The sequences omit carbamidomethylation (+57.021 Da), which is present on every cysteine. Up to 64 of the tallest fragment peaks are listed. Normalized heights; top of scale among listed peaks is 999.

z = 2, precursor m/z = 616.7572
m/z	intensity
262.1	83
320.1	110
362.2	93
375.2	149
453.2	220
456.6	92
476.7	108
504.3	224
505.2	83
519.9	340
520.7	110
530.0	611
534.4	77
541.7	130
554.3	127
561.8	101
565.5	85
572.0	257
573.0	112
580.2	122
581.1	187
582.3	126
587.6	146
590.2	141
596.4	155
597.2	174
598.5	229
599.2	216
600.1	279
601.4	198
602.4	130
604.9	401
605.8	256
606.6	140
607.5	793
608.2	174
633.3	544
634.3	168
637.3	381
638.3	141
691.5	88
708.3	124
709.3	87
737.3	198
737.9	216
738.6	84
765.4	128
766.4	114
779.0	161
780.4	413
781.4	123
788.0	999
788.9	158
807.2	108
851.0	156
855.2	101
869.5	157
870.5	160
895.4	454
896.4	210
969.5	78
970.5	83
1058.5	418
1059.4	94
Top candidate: SSYDFEEAER (prob. 99%)
Modified residues: none
Intensity explained: 35%
Backbone bonds with an ion: 6 of 9
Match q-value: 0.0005
Precursor neutral mass: 1231.500 Da
Order not shown by the fragments: A8-R10
Annotated peaks:
262.1	83	unknown
320.1	110	b3-H2O
362.2	93	unknown
375.2	149	y3
453.2	220	b4
456.6	92	unknown
476.7	108	unknown
504.3	224	y4
505.2	83	y4 isotope
519.9	340	unknown
520.7	110	unknown
530.0	611	y8++
534.4	77	unknown
541.7	130	unknown
554.3	127	unknown
561.8	101	unknown
565.5	85	unknown
572.0	257	unknown
573.0	112	unknown
580.2	122	unknown
581.1	187	unknown
582.3	126	unknown
587.6	146	unknown
590.2	141	unknown
596.4	155	unknown
597.2	174	unknown
598.5	229	unknown
599.2	216	unknown
600.1	279	unknown
601.4	198	unknown
602.4	130	unknown
604.9	401	unknown
605.8	256	unknown
606.6	140	unknown
607.5	793	p-H2O++
608.2	174	unknown
633.3	544	y5
634.3	168	y5 isotope
637.3	381	unknown
638.3	141	unknown
691.5	88	unknown
708.3	124	unknown
709.3	87	unknown
737.3	198	unknown
737.9	216	unknown
738.6	84	unknown
765.4	128	unknown
766.4	114	unknown
779.0	161	unknown
780.4	413	y6
781.4	123	y6 isotope
788.0	999	unknown
788.9	158	unknown
807.2	108	unknown
851.0	156	unknown
855.2	101	unknown
869.5	157	unknown
870.5	160	unknown
895.4	454	y7
896.4	210	y7 isotope
969.5	78	unknown
970.5	83	unknown
1058.5	418	y8
1059.4	94	y8 isotope

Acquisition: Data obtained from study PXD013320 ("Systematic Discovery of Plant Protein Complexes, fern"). The origin of the sample is Ceratopteris richardii. Sample conditions: run type: fraction series; material: frond extract; extract: native extract, size exclusion chromatography. Enzyme: trypsin. Source instrument: Orbitrap Fusion. Fragments were measured at unit resolution, so match them within 0.5 m/z.